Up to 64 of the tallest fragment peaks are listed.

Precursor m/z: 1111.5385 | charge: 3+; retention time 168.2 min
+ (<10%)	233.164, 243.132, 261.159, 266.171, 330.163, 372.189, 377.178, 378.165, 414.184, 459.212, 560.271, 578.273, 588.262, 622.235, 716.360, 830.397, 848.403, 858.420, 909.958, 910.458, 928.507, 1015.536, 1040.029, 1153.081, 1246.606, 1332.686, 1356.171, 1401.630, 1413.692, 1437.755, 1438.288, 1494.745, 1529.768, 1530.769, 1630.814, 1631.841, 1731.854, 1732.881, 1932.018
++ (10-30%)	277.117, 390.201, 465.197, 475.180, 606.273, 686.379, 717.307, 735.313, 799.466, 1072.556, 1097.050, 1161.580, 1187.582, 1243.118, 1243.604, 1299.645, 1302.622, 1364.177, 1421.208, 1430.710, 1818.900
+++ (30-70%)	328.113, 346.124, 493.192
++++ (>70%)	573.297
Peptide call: DTEFIELYENFLSTTVKDDGSELLPVSDR
Chance of being right: 0.99
Could also be: -
Molecular formula: C147H226N34O54
Theoretical neutral mass: 3331.5984 Da
Error: -1.4 ppm
Intensity explained: 86%
Bond coverage: 23 of 28
Protein match: ATP-dependent 6-phosphofructokinase subunit alpha (PFK1, P16861)
Order not shown by the fragments: D1-E3, P25-V26, S27-R29
Matched peaks: 233.164 -> internal-FI-CO, 243.132 -> internal-IE, 261.159 -> internal-FI, 277.117 -> internal-EF, 328.113 -> b3-H2O, 330.163 -> internal-SEL, 346.124 -> b3, 372.189 -> internal-EFI-H2O, 377.178 -> y3, 378.165 -> internal-TEF, 390.201 -> internal-EFI, 459.212 -> y4-NH3, 465.197 -> a4, 475.180 -> b4-H2O, 493.192 -> b4, 573.297 -> y5, 588.262 -> b5-H2O, 606.273 -> b5, 686.379 -> y6, 717.307 -> b6-H2O, 735.313 -> b6, 799.466 -> y7, 830.397 -> b7-H2O, 848.403 -> b7, 909.958 -> y17^2+, 928.507 -> y8, 1015.536 -> y9, 1040.029 -> y19^2+, 1072.556 -> y10, 1097.050 -> y20^2+, 1153.081 -> y21-NH3^2+, 1161.580 -> y21^2+, 1187.582 -> y11, 1243.118 -> y22^2+, 1299.645 -> y23^2+, 1302.622 -> y12, 1364.177 -> y24^2+, 1401.630 -> b11, 1413.692 -> y13-NH3, 1430.710 -> y13, 1529.768 -> y14, 1530.769 -> y14 13C, 1630.814 -> y15, 1731.854 -> y16, 1818.900 -> y17, 1932.018 -> y18

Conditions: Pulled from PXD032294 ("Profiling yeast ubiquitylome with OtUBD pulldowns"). Organism(s): Saccharomyces cerevisiae. Conditions of this sample: material: whole cell lysate, affinity pulldown eluate; medium: YPD; time: mid-exponential phase. The digesting enzyme was trypsin. MS/MS acquired on Q Exactive.